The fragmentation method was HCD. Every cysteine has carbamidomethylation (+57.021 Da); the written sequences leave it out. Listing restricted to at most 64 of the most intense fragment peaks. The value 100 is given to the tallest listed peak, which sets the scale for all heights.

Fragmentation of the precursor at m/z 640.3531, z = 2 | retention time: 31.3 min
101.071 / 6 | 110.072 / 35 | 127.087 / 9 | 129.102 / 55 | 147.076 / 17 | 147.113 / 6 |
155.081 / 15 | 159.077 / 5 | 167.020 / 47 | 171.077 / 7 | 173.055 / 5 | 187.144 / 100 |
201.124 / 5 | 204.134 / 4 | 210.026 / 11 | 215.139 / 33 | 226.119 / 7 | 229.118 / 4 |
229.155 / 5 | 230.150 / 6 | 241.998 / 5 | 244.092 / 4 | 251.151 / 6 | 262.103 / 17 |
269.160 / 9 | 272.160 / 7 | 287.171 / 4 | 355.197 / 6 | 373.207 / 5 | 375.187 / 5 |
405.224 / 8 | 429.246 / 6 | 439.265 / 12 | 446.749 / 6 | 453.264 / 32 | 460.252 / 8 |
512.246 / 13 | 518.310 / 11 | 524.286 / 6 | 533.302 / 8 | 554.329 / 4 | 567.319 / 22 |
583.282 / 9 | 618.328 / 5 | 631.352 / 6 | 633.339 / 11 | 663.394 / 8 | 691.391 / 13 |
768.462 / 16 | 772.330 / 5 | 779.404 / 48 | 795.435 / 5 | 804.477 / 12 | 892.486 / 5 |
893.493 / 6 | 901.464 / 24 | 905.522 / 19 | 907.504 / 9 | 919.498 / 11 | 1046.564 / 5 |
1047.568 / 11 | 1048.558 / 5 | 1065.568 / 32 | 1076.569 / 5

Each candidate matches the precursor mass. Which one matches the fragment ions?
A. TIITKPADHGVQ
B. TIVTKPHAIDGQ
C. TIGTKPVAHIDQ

C; TIGTKPVAHIDQ. The b and y ions that match come to 4 for A, 4 for B and 15 for C.

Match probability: 99%
Matched peaks:
101.071  Q immonium
110.072  H immonium
147.076  y1
159.077  int. GT
187.144  a2
201.124  int. ID-CO
215.139  b2
229.118  int. ID
230.150  int. TK
244.092  y2-H2O
251.151  int. HI
262.103  y2
269.160  int. GTK-H2O
272.160  b3
287.171  int. GTK
355.197  b4-H2O
373.207  b4
375.187  y3
405.224  int. PVAH
453.264  b9^2+
512.246  y4
518.310  int. PVAHI
524.286  y10-H2O^2+
567.319  b11^2+
583.282  y5
631.352  precursor-H2O^2+
633.339  int. PVAHID
768.462  b8
779.404  y7
905.522  b9
907.504  y8
1065.568  y10